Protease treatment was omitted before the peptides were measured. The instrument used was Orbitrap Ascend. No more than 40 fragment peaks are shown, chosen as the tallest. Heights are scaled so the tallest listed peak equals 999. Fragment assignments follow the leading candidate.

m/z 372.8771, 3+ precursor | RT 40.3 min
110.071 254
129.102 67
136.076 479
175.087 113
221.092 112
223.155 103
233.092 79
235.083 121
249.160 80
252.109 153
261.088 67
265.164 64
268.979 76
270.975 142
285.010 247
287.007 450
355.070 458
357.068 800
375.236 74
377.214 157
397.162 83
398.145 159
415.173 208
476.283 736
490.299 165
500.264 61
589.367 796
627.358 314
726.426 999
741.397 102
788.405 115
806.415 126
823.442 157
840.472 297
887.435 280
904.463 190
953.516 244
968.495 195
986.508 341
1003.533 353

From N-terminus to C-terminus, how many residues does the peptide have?
Its length is 9 residues.

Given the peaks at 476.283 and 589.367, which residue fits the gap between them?
The gap amounts to 113.084; the matching residue is leucine or isoleucine (L/I) at residue mass 113.084.

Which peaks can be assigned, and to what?
375.236 y3; 476.283 y4; 589.367 y5; 726.426 y6; 840.472 y7; 1003.533 y8; 823.442 y7-NH3; 986.508 y8-NH3; 249.160 a2; 252.109 NH internal; 415.173 YNH internal; 110.071 H immonium; 136.076 Y immonium

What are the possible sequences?
IYNHITTRV [99%]

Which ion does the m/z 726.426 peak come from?
The peak at m/z 726.426 is assigned to y6, which represents the last 6 residues (HITTRV), charge 1+.

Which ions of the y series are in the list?
y3, y4, y5, y6, y7 and y8.